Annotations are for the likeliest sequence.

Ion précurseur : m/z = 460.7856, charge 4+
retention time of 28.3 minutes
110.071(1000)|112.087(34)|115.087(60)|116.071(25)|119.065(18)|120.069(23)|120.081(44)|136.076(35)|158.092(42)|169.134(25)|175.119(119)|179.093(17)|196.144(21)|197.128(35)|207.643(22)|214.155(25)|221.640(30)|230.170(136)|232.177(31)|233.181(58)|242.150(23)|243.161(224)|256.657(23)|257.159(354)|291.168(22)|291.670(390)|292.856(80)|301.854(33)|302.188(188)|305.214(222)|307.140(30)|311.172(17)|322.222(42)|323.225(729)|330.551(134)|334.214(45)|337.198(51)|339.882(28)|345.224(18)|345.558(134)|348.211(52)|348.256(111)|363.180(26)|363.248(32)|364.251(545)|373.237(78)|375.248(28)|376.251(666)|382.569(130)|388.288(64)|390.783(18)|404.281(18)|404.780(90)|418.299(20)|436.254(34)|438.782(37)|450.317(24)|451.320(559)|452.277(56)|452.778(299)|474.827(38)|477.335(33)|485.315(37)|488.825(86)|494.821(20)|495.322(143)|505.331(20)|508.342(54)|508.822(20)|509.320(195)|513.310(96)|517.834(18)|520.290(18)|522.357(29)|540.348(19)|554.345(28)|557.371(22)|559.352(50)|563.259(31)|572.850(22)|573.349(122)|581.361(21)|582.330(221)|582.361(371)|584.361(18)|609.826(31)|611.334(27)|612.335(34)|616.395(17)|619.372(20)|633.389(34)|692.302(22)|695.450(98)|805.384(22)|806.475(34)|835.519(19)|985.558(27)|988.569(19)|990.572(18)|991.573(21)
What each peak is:
mz,ion
305.214,tag ion
348.256,a1
376.251,b1
404.780,b2^2
451.320,y1
488.825,b4^2
508.342,y2
554.345,b5^2
619.372,y3-17
Sequence: (+304.21)-AK(+304.21)PAMPQGK(+304.21)
ID confidence: 99%
PTMs: a TMTpro tag on the N-terminus, a TMTpro tag on K2 and a TMTpro tag on K9
Formula: C64[13C]21H145N15[15N]6O20S
Theoretical neutral mass: 1839.1222 Da
Error: -4.8 ppm
Matched intensity: 19%
Residues the ladder does not order: P3-A4, P6-Q7

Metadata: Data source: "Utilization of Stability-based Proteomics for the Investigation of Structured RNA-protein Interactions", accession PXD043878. Derived from Homo sapiens. Sample conditions: strain: LNCaP; material: nuclear lysate. Protease: trypsin. Spectra were acquired by HCD fragmentation; the instrument was Orbitrap Exploris 480.